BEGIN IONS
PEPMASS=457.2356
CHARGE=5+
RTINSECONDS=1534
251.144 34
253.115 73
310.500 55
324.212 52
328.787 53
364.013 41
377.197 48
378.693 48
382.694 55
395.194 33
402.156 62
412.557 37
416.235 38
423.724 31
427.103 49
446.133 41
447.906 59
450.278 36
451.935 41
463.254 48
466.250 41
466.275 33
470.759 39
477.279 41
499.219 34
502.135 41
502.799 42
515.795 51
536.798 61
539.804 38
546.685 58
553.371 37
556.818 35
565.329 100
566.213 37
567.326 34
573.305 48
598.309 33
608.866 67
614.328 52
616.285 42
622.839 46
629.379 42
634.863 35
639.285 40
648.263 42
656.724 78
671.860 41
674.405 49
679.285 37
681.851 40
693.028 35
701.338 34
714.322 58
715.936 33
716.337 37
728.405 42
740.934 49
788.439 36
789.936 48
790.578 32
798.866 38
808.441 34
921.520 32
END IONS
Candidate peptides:
#1 GLMHVHNKLVDPLYSMKEGN 60%
Measured neutral mass: 2281.142 Da
Peaks accounted for:
b7^2: 395.194
b12^3: 447.906
b10^2: 565.329
b11-17^2: 614.328
b11^2: 622.839
y6-17: 648.263

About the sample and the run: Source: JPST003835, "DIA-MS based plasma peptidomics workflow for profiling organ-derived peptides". The specimen is from Mus musculus. Experimental condition: material: cerebellum; extract: endogenous peptide extract. Note that the peptides were measured with no protease digestion. Spectrometer: timsTOF HT.